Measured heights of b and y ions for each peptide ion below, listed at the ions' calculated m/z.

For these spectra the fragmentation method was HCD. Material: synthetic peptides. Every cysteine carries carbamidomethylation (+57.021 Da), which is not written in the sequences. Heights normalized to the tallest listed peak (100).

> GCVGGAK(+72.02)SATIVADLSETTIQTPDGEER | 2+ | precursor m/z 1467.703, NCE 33
490.2256, 100.00 <y4>
702.3053, 76.81 <y6>
931.4116, 43.31 <y8>
1246.5909, 36.38 <y11>

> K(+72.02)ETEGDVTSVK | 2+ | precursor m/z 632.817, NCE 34
147.1128, 18.95 <y1>
246.1812, 8.75 <y2>
330.1660, 32.28 <b2>
333.2133, 16.59 <y3>
431.2137, 19.36 <b3>
434.2609, 21.79 <y4>
510.2300, 0.44 <b9²⁺>
533.3293, 16.63 <y5>
560.2562, 3.39 <b4>
648.3563, 4.48 <y6>
705.3777, 31.30 <y7>
732.3046, 7.14 <b6>
831.3730, 2.08 <b7>
834.4203, 21.30 <y8>
932.4207, 0.54 <b8>
935.4680, 100.00 <y9>
1019.4528, 0.61 <b9>
1064.5106, 29.54 <y10>

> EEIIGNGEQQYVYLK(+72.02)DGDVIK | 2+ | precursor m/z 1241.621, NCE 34
147.1128, 16.10 <y1>
259.0925, 100.00 <b2>
260.1969, 16.38 <y2>
359.2653, 9.25 <y3>
372.1765, 23.99 <b3>
531.3137, 36.04 <y5>
646.3406, 29.30 <y6>
846.4567, 45.21 <y7>
959.5408, 39.53 <y8>
1122.6041, 73.49 <y9>
1221.6725, 27.37 <y10>
1384.7358, 20.00 <y11>

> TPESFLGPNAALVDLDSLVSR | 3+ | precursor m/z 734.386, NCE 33
175.1190, 56.30 <y1>
199.1077, 8.39 <b2>
474.3035, 8.17 <y4>
502.2746, 7.33 <y9²⁺>
561.3355, 40.70 <y5>
675.3348, 17.44 <b6>
676.3624, 37.23 <y6>
732.3563, 13.26 <b7>
735.4016, 100.00 <y14²⁺>
789.4465, 37.38 <y7>
904.4734, 95.95 <y8>
943.4520, 23.72 <b9>
1003.5419, 56.05 <y9>
1014.4891, 12.73 <b10>
1085.5262, 26.20 <b11>
1116.6259, 28.25 <y10>

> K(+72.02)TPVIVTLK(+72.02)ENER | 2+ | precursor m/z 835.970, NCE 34
175.1190, 8.17 <y1>
302.1711, 21.68 <b2>
304.1616, 1.76 <y2>
399.2238, 3.50 <b3>
418.2045, 6.60 <y3>
481.2511, 0.64 <y7²⁺>
498.2922, 6.72 <b4>
530.7853, 0.38 <y8²⁺>
547.2471, 9.03 <y4>
611.3763, 2.88 <b5>
685.3879, 3.85 <y11²⁺>
710.4447, 1.00 <b6>
735.9117, 0.38 <y12²⁺>
747.3632, 19.64 <y5>
860.4472, 19.74 <y6>
961.4949, 63.96 <y7>
1060.5634, 70.12 <y8>
1173.6473, 68.65 <y9>
1272.7158, 11.77 <y10>
1369.7686, 100.00 <y11>
1470.8163, 2.82 <y12>

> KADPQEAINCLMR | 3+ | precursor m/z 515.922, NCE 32
200.1394, 12.85 <b2>
270.6425, 20.72 <b5²⁺>
306.1594, 40.18 <y2>
315.1663, 31.00 <b3>
335.1638, 38.98 <b6²⁺>
370.6823, 13.60 <b7²⁺>
412.2191, 4.12 <b4>
419.2435, 21.60 <y3>
540.2776, 37.89 <b5>
564.2611, 11.43 <b10²⁺>
579.2742, 50.67 <y4>
616.2997, 8.58 <y10²⁺>
620.8032, 4.00 <b11²⁺>
669.3203, 91.62 <b6>
686.3234, 6.84 <b12²⁺>
693.3171, 100.00 <y5>
740.3574, 85.33 <b7>
806.4011, 31.43 <y6>
853.4414, 16.06 <b8>
877.4382, 12.82 <y7>
967.4843, 5.17 <b9>
1006.4808, 1.52 <y8>
1127.5150, 4.13 <b10>